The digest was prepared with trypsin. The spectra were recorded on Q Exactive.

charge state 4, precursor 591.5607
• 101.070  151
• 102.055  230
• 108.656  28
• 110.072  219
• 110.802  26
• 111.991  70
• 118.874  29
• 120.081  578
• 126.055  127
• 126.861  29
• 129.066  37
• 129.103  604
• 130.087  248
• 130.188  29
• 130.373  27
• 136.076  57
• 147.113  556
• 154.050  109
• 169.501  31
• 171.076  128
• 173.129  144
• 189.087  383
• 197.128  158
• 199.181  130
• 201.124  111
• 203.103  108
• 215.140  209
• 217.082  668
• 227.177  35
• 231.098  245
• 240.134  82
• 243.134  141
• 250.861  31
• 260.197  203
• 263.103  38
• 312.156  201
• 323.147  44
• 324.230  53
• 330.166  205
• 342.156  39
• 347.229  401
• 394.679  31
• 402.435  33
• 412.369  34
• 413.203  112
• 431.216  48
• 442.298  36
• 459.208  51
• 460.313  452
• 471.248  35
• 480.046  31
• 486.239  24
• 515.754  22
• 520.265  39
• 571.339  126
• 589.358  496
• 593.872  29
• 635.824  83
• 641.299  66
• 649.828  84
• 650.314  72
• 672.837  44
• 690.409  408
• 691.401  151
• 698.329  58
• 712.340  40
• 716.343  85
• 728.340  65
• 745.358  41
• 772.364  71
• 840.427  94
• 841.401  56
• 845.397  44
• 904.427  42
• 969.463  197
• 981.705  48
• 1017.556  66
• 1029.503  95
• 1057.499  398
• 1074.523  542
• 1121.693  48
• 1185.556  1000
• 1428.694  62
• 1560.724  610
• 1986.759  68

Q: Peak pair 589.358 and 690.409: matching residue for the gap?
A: They sit 101.051 apart, and that matches threonine (T) (residue mass 101.048).

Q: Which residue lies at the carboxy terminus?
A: Lysine [K].

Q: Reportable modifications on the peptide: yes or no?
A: No modifications to list.

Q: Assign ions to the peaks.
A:
147.113	y1
260.197	y2
347.229	y3
460.313	y4
589.358	y5
690.409	y6
217.082	b2
330.166	b3
459.208	b4
716.343	b6
1057.499	b9
1185.556	b10
649.828	b11++
1560.724	b13
129.103	y1-H2O
130.087	y1-NH3
442.298	y4-H2O
571.339	y5-H2O
312.156	b3-H2O
698.329	b6-H2O
845.397	b7-H2O
1428.694	b12-NH3
772.364	b13-NH3++
189.087	a2
431.216	a4
1029.503	a9
173.129	internal LS-CO
197.128	internal LT-H2O
201.124	internal LS
203.103	internal TE-CO
215.140	internal LT
231.098	internal TE
243.134	internal EL
263.103	internal FD
323.147	internal GHQ
342.156	internal FGH
101.070	imm(Q)
102.055	imm(E)
110.072	imm(H)
120.081	imm(F)

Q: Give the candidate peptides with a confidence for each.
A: SELEKEFGHQIFDLTELSLK
Certainty: confident